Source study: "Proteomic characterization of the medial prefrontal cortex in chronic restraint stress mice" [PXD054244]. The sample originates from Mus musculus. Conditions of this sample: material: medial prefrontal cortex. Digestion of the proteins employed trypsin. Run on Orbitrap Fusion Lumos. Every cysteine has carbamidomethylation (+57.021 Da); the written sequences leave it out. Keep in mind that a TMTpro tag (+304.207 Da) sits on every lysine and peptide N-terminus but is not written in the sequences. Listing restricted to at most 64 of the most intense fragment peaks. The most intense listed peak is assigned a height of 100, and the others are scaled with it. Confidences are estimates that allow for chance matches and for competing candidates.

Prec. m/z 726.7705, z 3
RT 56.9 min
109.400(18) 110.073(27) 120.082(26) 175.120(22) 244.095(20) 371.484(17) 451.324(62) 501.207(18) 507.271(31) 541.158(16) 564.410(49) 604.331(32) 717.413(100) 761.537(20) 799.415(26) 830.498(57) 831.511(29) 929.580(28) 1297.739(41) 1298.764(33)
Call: SDPLLVSQDLLEIK (99%)
Theoretical neutral mass: 2177.2804 Da
Protein: Protocadherin gamma-A4 (Pcdhga4, Q91XY4)
Organism: Mus musculus
Precursor neutral mass: 2177.290 Da
Explained peaks: b4 at 717.413 | y1 at 451.324 | b5 at 830.498 | y2 at 564.410 | b3 at 604.331 | b2 at 507.271 | b6 at 929.580 | int QD at 244.095